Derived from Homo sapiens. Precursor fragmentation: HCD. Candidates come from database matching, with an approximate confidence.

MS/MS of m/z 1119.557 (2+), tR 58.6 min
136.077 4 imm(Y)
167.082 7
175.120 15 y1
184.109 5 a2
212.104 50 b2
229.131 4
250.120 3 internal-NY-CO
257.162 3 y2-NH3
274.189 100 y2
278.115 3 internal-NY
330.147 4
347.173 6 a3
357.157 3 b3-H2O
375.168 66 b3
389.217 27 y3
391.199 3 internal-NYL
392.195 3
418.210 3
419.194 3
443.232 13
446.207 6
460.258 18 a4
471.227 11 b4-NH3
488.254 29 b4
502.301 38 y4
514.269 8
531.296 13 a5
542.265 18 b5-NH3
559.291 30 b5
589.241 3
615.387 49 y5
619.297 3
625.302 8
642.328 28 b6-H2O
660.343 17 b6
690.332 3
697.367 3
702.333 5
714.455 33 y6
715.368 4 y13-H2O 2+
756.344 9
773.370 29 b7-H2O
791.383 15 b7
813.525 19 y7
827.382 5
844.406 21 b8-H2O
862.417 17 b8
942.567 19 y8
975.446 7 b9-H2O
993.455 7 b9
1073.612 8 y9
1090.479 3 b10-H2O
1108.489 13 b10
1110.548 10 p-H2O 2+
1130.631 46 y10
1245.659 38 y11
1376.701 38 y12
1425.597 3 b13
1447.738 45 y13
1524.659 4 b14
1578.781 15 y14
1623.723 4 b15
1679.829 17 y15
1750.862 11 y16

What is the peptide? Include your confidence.
PNYLATMAMDGMEVVILDVR, 99%